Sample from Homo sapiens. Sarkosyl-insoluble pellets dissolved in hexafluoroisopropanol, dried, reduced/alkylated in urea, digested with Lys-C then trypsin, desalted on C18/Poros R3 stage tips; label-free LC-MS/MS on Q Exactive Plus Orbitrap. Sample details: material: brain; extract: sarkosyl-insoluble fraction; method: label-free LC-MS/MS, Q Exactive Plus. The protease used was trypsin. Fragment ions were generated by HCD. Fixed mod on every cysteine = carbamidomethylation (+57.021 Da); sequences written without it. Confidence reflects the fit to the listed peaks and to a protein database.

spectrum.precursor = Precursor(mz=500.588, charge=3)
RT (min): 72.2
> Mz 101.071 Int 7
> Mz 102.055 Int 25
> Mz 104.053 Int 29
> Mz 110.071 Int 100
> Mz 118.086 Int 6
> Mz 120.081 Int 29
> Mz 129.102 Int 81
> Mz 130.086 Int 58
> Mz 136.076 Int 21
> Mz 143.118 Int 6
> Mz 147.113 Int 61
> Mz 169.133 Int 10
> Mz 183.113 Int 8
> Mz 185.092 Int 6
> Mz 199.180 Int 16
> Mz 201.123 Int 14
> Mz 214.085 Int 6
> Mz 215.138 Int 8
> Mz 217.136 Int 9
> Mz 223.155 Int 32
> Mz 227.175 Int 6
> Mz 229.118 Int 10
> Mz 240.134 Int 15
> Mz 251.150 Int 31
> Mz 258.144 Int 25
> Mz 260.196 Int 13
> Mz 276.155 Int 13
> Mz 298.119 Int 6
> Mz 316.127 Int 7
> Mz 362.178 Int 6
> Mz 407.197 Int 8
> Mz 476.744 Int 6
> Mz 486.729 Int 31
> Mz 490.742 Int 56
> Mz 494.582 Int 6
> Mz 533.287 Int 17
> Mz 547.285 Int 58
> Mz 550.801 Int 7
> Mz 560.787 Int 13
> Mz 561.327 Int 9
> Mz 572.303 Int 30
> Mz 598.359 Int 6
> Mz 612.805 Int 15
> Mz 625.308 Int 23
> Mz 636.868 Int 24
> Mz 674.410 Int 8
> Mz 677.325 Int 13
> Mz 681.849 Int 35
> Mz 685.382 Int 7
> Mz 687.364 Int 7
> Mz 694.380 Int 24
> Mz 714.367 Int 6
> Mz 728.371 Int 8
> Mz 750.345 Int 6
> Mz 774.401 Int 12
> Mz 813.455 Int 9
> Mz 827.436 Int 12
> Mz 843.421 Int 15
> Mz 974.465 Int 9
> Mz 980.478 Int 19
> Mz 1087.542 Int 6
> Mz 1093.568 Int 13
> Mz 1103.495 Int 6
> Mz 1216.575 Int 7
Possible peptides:
* HLESRVEEIMEK - 99%
Chemical formula: C63H106N18O22S
Intensity explained: 62%
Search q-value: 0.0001
Protein match: Protein phosphatase 1B (PPM1B, O75688)
Order not shown by the fragments: S4-E8
Peaks accounted for:
m/z 102.055: imm(E)
m/z 104.053: imm(M)
m/z 110.071: imm(H)
m/z 129.102: y(1)-H2O
m/z 130.086: y(1)-NH3
m/z 147.113: y(1)
m/z 201.123: internal-VE-CO
m/z 223.155: a(2)
m/z 229.118: internal-VE
m/z 251.150: b(2)
m/z 258.144: y(2)-H2O
m/z 276.155: y(2)
m/z 362.178: b(3)-H2O
m/z 407.197: y(3)
m/z 490.742: b(8)++
m/z 494.582: precursor-H2O+++
m/z 547.285: b(9)++
m/z 560.787: y(9)++
m/z 612.805: b(10)++
m/z 625.308: y(10)++
m/z 677.325: b(11)++
m/z 681.849: y(11)++
m/z 980.478: b(8)
m/z 1093.568: b(9)